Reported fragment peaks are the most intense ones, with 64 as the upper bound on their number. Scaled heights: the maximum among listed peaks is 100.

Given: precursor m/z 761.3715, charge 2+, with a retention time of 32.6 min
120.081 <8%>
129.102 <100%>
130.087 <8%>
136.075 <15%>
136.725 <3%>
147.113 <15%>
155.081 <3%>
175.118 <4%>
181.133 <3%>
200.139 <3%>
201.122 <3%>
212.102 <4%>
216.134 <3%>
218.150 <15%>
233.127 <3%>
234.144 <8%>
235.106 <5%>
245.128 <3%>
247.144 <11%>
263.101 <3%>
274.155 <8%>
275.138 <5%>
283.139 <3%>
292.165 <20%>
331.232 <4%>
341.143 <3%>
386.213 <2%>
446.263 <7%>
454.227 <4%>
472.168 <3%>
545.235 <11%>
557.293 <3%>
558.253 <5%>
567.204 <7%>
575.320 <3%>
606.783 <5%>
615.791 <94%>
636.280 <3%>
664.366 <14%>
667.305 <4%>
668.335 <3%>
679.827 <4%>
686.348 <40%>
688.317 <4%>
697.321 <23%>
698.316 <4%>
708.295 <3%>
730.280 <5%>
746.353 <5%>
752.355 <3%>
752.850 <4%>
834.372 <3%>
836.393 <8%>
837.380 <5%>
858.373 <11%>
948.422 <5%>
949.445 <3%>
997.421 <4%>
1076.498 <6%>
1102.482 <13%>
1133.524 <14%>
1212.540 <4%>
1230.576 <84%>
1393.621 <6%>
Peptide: KYPGGAFDPLGYSK with a sodium ion in place of a proton (+21.982 Da); the site is not settled - 90%
From protein: Chlorophyll a-b binding protein 6, chloroplastic (LHCA1, Q01667)
Protein positions: 166-179
Taxon: Arabidopsis thaliana
Observed mass: 1520.728 Da
Labelled peaks: [(120.081, "immonium F"), (129.102, "y1-18"), (130.087, "y1-17"), (136.075, "immonium Y"), (147.113, "y1"), (155.081, "internal PG"), (212.102, "internal PGG"), (216.134, "y2-18"), (234.144, "y2"), (274.155, "b2-18"), (275.138, "b2-17"), (283.139, "internal PGGA"), (292.165, "b2"), (454.227, "y4"), (606.783, "y12-18(2+)"), (615.791, "y12(2+)"), (664.366, "y6"), (688.317, "b13(2+)"), (697.321, "y13(2+)"), (752.850, "p-17(2+)"), (858.373, "b8"), (1076.498, "y10"), (1133.524, "y11"), (1230.576, "y12")]

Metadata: The material is from Arabidopsis thaliana. The study maps the protein composition of thylakoid membrane domains (grana, grana margins or connecting domain, curvature, stroma lamellae) in Arabidopsis. Thylakoids were fractionated by digitonin solubilisation and differential centrifugation, and fractions were analysed by shotgun proteomics. The two runs here are a grana and a stroma lamellae fraction. Recorded for this sample: strain: Col-0; genotype: wild type; material: thylakoid stroma lamellae fraction. Proteins were subjected to digestion with trypsin. Fragmentation: HCD; instrument: Q Exactive.